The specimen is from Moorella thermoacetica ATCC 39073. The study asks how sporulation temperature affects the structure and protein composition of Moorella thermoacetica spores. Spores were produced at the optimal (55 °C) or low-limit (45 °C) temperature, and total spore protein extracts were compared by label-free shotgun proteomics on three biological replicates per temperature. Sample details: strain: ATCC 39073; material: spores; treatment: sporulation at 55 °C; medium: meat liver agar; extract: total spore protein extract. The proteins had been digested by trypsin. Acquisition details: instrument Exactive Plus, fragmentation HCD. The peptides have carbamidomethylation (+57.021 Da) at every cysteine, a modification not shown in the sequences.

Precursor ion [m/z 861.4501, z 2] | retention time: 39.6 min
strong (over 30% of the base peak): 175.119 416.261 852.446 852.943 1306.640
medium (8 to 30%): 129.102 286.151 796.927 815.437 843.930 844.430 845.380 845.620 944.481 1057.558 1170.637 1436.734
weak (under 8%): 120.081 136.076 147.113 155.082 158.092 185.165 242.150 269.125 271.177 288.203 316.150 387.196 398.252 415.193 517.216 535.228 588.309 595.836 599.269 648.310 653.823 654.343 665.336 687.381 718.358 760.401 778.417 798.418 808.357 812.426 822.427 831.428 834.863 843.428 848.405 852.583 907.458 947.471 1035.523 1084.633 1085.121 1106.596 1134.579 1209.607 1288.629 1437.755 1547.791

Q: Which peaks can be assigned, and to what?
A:
  175.119 y1 +R
  288.203 y2 +L
  416.261 y3 +Q
  588.309 y5 +GD
  687.381 y6 +V
  815.437 y7 +Q
  944.481 y8 +E
  1057.558 y9 +I
  1170.637 y10 +L
  1436.734 y12 +EH
  796.927 y13++ +R
  286.151 b2 +ER
  415.193 b3 +E
  665.336 b5 +HL
  778.417 b6 +I
  907.458 b7 +E
  1035.523 b8 +Q
  1134.579 b9 +V
  1306.640 b11 +GD
  653.823 b11++
  1547.791 b13 +QL
  158.092 y1-NH3
  271.177 y2-NH3
  398.252 y3-H2O
  798.418 y7-NH3
  269.125 b2-NH3
  535.228 b4-NH3
  648.310 b5-NH3
  760.401 b6-H2O
  1288.629 b11-H2O
  387.196 a3
  1106.596 a9
  852.446 p-H2O++
  852.943 p-NH3++
  242.150 internal QL

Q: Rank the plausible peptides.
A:
* EREHLIEQVGDQLR 99%

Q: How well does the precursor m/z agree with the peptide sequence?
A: The error is 0.0 ppm, given a calculated m/z of 861.4501.

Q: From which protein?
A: Ketol-acid reductoisomerase (NADP(+)) (ilvC, Q2RIS6), residues 309 to 322; the same sequence is also encoded elsewhere (other genes: 2).